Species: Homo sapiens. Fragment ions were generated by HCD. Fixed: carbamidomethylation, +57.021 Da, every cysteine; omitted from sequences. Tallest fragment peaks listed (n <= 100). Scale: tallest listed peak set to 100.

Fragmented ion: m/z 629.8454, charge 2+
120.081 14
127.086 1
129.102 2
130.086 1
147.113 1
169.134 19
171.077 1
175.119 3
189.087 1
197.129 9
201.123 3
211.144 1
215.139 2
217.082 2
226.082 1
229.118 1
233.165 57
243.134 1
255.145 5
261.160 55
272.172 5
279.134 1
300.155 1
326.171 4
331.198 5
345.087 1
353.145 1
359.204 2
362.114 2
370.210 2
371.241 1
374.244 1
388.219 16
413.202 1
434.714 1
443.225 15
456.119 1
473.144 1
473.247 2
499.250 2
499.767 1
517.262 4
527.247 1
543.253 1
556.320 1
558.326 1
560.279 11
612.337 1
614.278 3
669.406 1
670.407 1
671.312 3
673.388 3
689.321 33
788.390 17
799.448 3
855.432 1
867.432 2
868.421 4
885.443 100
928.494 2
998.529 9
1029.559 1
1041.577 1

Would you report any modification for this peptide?
None.

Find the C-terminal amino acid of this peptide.
Arginine (R).

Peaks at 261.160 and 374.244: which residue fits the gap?
Difference 113.084, in line with leucine or isoleucine (L/I) (residue mass 113.084).

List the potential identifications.
FLIPVESNSPR
Estimated confidence: 0.99

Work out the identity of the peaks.
120.081 = immonium F, 169.134 = internal-PV-CO, 175.119 = y1, 189.087 = internal-ES-CO, 197.129 = internal-PV, 201.123 = internal-VE-CO, 211.144 = internal-IP, 217.082 = internal-ES, 229.118 = internal-VE, 233.165 = a2, 255.145 = y2-NH3, 261.160 = b2, 272.172 = y2, 326.171 = internal-PVE, 359.204 = y3, 374.244 = b3, 413.202 = internal-PVES, 434.714 = y8-NH3 2+, 443.225 = y8 2+, 473.247 = y4, 499.767 = y9 2+, 527.247 = internal-PVESN, 543.253 = y5-NH3, 560.279 = y5, 614.278 = internal-PVESNS, 671.312 = y6-H2O, 689.321 = y6, 788.390 = y7, 867.432 = y8-H2O, 868.421 = y8-NH3, 885.443 = y8, 998.529 = y9

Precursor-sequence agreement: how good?
With a calculated m/z of 629.8431, the error comes to +3.6 ppm.

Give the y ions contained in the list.
y1, y2, y3, y4, y5, y6, y7, y8 and y9.